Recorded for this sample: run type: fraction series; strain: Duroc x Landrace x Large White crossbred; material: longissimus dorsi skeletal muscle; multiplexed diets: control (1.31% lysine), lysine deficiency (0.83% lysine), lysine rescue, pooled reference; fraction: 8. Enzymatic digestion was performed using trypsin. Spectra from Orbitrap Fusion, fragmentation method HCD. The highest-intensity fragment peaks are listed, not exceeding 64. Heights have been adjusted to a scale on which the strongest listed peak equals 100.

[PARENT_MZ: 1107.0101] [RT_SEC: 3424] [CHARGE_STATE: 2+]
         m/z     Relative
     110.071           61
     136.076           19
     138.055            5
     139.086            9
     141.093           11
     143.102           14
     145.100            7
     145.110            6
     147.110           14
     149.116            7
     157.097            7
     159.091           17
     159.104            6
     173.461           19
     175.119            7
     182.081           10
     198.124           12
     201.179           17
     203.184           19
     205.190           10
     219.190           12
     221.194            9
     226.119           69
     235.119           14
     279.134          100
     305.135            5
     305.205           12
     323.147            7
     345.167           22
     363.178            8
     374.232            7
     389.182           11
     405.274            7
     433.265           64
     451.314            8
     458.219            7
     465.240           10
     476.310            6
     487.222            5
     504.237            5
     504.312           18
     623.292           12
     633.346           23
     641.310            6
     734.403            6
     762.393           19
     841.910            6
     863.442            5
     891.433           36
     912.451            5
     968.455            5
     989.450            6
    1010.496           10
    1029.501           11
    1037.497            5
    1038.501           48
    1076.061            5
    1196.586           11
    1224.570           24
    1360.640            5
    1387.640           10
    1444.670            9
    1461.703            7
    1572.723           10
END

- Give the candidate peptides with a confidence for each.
  [iTRAQ8plex]-QAEEEFWYGQHPQPY
P(correct): 99%
Close rivals: none close

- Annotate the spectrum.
  279.13	y2
226.12	PQ internal
433.27	b1
110.07	immonium H
1038.50	b6
891.43	b5
1224.57	b7
633.35	b3
762.39	b4
136.08	immonium Y
504.31	b2
159.09	immonium W
235.12	HP internal
198.12	PQ-CO internal
1196.59	a7
389.18	y3-H2O
1572.72	b10
182.08	y1
1387.64	b8
1444.67	b9
363.18	QHP internal
405.27	a1
323.15	GQH internal
641.31	y5
476.31	a2
989.45	y8
487.22	y4-NH3
504.24	y4
863.44	a5

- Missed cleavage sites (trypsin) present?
  There are none.

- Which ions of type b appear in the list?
  b1, b2, b3, b4, b5, b6, b7, b8, b9 and b10.

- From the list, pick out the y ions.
  y1, y2, y4, y5 and y8.